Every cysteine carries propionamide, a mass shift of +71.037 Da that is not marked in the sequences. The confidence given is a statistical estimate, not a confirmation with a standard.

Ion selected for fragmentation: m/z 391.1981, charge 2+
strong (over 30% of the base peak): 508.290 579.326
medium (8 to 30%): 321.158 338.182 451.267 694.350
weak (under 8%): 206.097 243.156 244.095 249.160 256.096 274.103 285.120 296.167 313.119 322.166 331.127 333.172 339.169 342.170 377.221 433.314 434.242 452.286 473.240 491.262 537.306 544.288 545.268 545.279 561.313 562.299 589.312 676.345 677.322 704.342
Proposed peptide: SDAGLYR
Posterior probability: 99%
Alternative assignments: none
Precursor mass error: +6.4 ppm | Intensity explained: 89% | Bonds covered: 5 of 6 | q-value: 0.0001 | Measured neutral mass: 780.382 Da
Annotated peaks: 579.326: y5, 508.290: y4, 694.350: y6, 321.158: y2-NH3, 451.267: y3, 338.182: y2, 676.345: y6-H2O, 434.242: y3-NH3, 491.262: y4-NH3, 562.299: y5-NH3, 339.169: y6-NH3²⁺, 313.119: b4-H2O, 677.322: y6-NH3, 331.127: b4, 244.095: internal DAG, 274.103: b3, 256.096: b3-H2O

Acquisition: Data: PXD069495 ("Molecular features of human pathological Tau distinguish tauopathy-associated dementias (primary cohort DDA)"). The sample material stems from Homo sapiens. Conditions of this sample: material: cerebral cortex; clinical group: Alzheimer disease; extract: sarkosyl-insoluble fraction. Proteins were subjected to digestion with trypsin. Measured on timsTOF Pro.